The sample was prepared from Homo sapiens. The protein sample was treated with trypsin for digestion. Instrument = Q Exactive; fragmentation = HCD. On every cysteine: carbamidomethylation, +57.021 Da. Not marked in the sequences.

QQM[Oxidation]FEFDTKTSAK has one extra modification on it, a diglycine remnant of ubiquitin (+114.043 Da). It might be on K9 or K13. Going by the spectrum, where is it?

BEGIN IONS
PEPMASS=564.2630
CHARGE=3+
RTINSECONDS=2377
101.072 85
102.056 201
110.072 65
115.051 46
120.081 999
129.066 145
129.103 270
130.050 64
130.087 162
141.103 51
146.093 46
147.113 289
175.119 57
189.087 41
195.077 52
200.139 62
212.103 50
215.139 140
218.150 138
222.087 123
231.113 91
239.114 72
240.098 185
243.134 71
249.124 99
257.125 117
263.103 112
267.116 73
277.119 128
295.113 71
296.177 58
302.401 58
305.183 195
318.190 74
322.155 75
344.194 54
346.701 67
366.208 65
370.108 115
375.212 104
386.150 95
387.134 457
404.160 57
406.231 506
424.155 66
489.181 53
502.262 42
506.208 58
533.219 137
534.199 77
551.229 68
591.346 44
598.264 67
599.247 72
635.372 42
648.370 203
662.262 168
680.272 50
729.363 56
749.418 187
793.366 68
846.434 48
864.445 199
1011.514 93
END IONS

Result: site K9, QQM[Oxidation]FEFDTK[GG]TSAK. Localization to K9 is in line with y_1 at 147.113, y_3 at 305.183 and y_4 at 406.231; localization to K13 is not.

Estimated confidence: almost certain, 99%
Fragment ions:
101.072 → a_1
102.056 → E immonium
120.081 → F immonium
129.103 → y_1-H2O
130.087 → y_1-NH3
147.113 → y_1
189.087 → internal-TS
200.139 → y_2-H2O
218.150 → y_2
239.114 → b_2-H2O
240.098 → b_2-NH3
249.124 → internal-FE-CO
257.125 → b_2
263.103 → internal-FD
267.116 → internal-M[Oxidation]F-CO
277.119 → internal-FE
295.113 → internal-M[Oxidation]F
305.183 → y_3
344.194 → internal-TK[GG]
366.208 → y_6-H2O(2+)
375.212 → y_6(2+)
386.150 → b_3-H2O
387.134 → b_3-NH3
404.160 → b_3
406.231 → y_4
424.155 → internal-M[Oxidation]FE
502.262 → internal-K[GG]TSA
533.219 → b_4-H2O
534.199 → b_4-NH3
551.229 → b_4
648.370 → y_5
662.262 → b_5-H2O
680.272 → b_5
749.418 → y_6
846.434 → y_7-H2O
864.445 → y_7
1011.514 → y_8